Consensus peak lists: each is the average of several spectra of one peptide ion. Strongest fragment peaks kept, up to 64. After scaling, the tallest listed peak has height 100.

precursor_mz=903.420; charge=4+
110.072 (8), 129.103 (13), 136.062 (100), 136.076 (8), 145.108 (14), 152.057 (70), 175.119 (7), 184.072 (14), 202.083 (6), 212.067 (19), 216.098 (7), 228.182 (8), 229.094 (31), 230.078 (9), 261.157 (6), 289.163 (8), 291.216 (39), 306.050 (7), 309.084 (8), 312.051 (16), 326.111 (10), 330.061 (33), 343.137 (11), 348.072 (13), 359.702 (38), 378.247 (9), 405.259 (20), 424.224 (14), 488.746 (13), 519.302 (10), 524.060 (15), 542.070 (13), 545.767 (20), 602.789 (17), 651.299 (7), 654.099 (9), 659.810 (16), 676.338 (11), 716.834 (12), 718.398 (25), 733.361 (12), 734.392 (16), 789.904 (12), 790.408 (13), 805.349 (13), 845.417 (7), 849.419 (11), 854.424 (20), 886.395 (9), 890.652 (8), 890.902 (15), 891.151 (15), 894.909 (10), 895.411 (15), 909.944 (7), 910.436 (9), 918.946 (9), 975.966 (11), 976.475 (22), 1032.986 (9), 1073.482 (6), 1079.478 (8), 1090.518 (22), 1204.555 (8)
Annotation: 291.22 = y1 +K[+144.1021] | 405.26 = y2 +N | 519.30 = y3 +N | 734.39 = y5 +TN | 849.42 = y6 +D | 1079.48 = y8 +DD | 676.34 = y9++ +K[+144.1021] | 733.36 = y10++ +N | 789.90 = y11++ +I | 854.42 = y12++ +E | 918.95 = y13++ +E | 975.97 = y14++ +N | 1032.99 = y15++ +N | 718.40 = b4 | 359.70 = b4++ | 424.22 = b5++ +E | 488.75 = b6++ +E | 1090.52 = b7 +N | 545.77 = b7++ | 602.79 = b8++ +N | 659.81 = b9++ +N | 716.83 = b10++ +N | 1073.48 = b16++ | 845.42 = y12-H2O++ | 909.94 = y13-H2O++ | 910.44 = y13-NH3++ | 651.30 = b9-NH3++ | 216.10 = internal TN | 229.09 = internal NN | 343.14 = internal NNN | 145.11 = cleaved tag | 790.41 = y11++ M+1 | 976.48 = y14++ M+1
Likeliest peptide: [+144.1021]-K[+144.1021]EGDEENNNNNNNEEINK[+144.1021]DDDTNNNK[+144.1021] 0.99
Modifications: an iTRAQ 4-plex tag on the N-terminus, an iTRAQ 4-plex tag on K1, an iTRAQ 4-plex tag on K18 and an iTRAQ 4-plex tag on K26; Matched intensity: 50%; Bonds covered: 20 of 25; Order taken from the database: K1-D4, T22-N23

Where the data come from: The sample originates from Plasmodium falciparum. Fragmentation used: HCD.